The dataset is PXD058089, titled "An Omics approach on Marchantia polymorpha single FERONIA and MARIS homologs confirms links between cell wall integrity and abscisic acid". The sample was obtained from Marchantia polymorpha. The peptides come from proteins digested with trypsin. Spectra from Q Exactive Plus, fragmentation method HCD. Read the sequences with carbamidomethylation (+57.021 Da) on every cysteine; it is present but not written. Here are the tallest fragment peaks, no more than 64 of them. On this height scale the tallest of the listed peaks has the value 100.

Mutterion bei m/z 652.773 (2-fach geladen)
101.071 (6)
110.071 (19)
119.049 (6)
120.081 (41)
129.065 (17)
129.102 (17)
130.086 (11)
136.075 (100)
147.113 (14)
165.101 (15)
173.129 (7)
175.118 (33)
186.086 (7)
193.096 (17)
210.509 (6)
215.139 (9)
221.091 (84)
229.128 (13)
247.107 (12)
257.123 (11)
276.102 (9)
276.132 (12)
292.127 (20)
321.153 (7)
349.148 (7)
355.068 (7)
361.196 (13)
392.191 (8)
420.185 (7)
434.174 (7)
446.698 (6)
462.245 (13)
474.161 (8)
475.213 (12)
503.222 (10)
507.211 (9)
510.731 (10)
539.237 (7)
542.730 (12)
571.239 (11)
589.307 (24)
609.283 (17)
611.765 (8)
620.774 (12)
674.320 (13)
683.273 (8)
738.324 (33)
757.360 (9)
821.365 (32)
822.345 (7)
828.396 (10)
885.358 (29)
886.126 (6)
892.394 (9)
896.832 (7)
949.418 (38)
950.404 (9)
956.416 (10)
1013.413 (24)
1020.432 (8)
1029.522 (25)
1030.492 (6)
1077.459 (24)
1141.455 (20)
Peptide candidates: {"YGAGAM[+15.9949]EM[+15.9949]TWR": "99%"}
Modifications: oxidation on M6 and oxidation on M8 | Molecular formula: C55H81N15O18S2 | Theoretical neutral mass: 1303.5325 Da | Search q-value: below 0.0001 | Measured neutral mass: 1303.531 Da
Assignments: 175.118 y1 +R | 361.196 y2 +W | 462.245 y3 +T | 609.283 y4 +M[+15.9949] | 738.324 y5 +E | 885.358 y6 +M[+15.9949] | 1013.413 y8 +GA | 507.211 y8++ | 542.730 y9++ +A | 1141.455 y10 +G | 571.239 y10++ | 221.091 b2 +YG | 292.127 b3 +A | 349.148 b4 +G | 420.185 b5 +A | 674.320 y5-CH4SO | 434.174 y6-H2O++ | 892.394 y7-CH4SO | 949.418 y8-CH4SO | 475.213 y8-CH4SO++ | 510.731 y9-CH4SO++ | 539.237 y10-CH4SO++ | 503.222 b6-CH4SO | 193.096 a2 | 321.153 a4 | 392.191 a5 | 620.774 prec-CH4SO++ | 101.071 internal GA-CO | 129.065 internal GA | 186.086 internal GAG | 257.123 internal GAGA | 276.102 internal GAM[+15.9949] | 136.075 immonium Y